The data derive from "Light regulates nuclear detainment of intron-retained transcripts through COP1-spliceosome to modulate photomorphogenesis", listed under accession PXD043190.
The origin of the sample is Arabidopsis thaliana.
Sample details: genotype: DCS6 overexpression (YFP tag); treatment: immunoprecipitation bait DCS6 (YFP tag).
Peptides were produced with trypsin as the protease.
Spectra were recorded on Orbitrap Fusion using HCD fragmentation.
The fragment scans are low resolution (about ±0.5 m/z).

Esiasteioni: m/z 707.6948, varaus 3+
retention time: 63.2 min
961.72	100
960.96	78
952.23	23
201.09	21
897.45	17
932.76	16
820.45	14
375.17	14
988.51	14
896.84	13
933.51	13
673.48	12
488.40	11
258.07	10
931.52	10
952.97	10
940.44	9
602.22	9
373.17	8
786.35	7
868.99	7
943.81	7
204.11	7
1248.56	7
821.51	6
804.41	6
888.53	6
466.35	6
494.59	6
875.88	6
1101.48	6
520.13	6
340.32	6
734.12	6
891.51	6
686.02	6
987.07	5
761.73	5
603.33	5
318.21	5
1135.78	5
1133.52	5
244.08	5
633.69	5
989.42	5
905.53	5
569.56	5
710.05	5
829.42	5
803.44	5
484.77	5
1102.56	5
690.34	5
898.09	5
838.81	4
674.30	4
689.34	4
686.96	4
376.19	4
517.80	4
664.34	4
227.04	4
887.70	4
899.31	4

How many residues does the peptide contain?
A total of 21 residues.

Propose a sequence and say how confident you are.
TVGAGTLDRDFPAFANLGNGK (very high)

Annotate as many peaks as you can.
204.11 y2, 318.21 y3, 375.17 y4, 488.40 y5, 602.22 y6, 673.48 y7, 820.45 y8, 891.51 y9, 988.51 y10, 897.45 y17²⁺, 932.76 y18²⁺, 960.96 y19²⁺, 201.09 b2, 258.07 b3, 1133.52 b11, 803.44 y8-NH3, 952.23 y19-H2O²⁺, 484.77 b10-H2O²⁺, 376.19 y4 13C, 674.30 y7 13C, 821.51 y8 13C, 989.42 y10 13C

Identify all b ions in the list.
b2, b3 and b11.

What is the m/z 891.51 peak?
The m/z 891.51 peak is y9, meaning the last 9 residues (AFANLGNGK), charge 1+.

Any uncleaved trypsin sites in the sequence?
1 skipped, after R9.

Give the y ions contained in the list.
y2, y3, y4, y5, y6, y7, y8, y9, y10, y17, y18 and y19.